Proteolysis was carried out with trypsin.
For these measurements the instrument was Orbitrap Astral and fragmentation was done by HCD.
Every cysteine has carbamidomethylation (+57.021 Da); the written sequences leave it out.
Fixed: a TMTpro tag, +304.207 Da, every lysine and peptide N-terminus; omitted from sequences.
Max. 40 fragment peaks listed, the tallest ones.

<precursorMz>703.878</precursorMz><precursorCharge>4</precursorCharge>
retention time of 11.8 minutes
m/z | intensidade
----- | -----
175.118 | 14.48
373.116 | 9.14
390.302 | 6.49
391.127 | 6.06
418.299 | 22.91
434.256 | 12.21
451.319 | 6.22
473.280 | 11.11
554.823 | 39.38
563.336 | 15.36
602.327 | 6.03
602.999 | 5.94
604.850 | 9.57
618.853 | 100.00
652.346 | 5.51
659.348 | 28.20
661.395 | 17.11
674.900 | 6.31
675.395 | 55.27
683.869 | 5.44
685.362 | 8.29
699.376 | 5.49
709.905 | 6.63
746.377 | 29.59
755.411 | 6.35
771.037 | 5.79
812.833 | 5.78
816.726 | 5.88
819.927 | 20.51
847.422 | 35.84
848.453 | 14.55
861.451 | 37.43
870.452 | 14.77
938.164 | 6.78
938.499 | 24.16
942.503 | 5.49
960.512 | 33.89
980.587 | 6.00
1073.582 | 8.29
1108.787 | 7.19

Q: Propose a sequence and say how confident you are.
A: IPQSHIQQICETILTSGENLAR [secure]

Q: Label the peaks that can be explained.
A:
ion	m/z
y1	175.118
internal CET-H2O	373.116
a1	390.302
internal CET	391.127
b1	418.299
b5 2+	434.256
y4	473.280
b7 2+	554.823
y5	602.327
b8 2+	618.853
y12 2+	652.346
y6	659.348
b9 2+	675.395
p-H2O 4+	699.376
y7	746.377
b10 2+	755.411
b11 2+	819.927
y8	847.422
b12-H2O 2+	861.451
b12 2+	870.452
p 3+	938.164
y9-H2O	942.503
y9	960.512
b6	980.587
y10	1073.582

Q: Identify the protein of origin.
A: Glutathione S-transferase LANCL1 (LANCL1, O43813), residues 174 to 195.

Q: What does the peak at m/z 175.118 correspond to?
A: What appears at m/z 175.118 is y1, namely the last residue (R), charge 1+.

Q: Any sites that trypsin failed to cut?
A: No, none.

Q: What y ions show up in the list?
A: y1, y4, y5, y6, y7, y8, y9, y10 and y12.